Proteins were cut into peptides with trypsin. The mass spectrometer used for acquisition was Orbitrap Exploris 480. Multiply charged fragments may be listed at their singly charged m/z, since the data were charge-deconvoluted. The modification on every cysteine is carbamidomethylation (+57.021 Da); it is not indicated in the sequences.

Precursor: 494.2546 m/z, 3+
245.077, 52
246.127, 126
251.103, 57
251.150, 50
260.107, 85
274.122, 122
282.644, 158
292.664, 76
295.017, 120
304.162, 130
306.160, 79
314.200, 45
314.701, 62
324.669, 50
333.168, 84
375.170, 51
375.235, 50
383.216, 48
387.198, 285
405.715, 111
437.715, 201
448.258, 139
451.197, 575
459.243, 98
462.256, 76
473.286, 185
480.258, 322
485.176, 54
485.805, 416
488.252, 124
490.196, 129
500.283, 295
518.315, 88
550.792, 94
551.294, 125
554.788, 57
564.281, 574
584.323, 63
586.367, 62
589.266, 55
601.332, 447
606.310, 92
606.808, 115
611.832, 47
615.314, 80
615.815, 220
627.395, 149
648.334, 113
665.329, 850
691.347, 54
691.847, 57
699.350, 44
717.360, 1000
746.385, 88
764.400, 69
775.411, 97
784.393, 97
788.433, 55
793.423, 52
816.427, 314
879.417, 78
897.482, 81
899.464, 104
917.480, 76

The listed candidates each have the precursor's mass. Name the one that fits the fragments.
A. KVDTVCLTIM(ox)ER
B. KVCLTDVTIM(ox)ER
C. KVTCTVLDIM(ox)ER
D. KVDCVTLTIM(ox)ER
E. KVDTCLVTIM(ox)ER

Which one? B, KVCLTDVTIM(ox)ER.

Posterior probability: 99%
Assignments: 246.127 int. CL-CO, 251.150 b4++, 260.107 int. VC, 274.122 int. CL, 282.644 y4++, 292.664 b5-H2O++, 304.162 y2, 333.168 y5++, 375.170 int. CLT, 387.198 y3-CH4SO, 451.197 y3, 459.243 b8++, 488.252 parent-H2O+++, 490.196 int. CLTD, 500.283 y4-CH4SO, 564.281 y4, 584.323 b5-H2O, 601.332 y5-CH4SO, 665.329 y5, 699.350 b6-H2O, 717.360 b6, 746.385 y6-H2O, 764.400 y6, 788.433 a7, 816.427 b7, 879.417 y7, 899.464 b8-H2O, 917.480 b8